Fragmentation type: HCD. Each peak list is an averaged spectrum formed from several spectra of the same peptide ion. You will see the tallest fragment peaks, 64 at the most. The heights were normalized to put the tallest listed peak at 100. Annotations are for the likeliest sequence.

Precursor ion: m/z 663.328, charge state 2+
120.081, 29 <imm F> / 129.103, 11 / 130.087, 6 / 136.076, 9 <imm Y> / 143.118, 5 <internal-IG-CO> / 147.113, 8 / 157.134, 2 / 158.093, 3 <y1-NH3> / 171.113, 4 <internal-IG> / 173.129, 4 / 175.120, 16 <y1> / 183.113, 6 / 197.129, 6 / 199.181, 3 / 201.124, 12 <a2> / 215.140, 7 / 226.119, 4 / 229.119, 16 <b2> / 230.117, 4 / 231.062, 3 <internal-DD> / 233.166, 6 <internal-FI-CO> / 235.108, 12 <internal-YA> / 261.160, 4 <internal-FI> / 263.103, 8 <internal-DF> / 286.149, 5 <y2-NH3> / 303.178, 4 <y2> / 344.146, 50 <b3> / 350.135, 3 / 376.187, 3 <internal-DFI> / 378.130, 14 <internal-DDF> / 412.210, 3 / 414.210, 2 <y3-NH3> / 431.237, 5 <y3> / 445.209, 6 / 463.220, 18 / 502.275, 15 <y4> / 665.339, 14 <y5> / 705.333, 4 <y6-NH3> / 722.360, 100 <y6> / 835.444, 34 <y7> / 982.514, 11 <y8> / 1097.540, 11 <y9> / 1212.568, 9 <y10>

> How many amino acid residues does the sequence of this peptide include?
The peptide is 11 residues long.

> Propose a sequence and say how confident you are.
IDDFIGYAQQR (99%)

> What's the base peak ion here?
At m/z 722.360: y6, corresponding to the last 6 residues (GYAQQR), charge 1+.

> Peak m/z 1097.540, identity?
m/z 1097.540: y9, the last 9 residues (DFIGYAQQR), charge 1+.

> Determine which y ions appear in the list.
y1, y2, y3, y4, y5, y6, y7, y8, y9 and y10.

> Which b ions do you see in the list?
b2 and b3.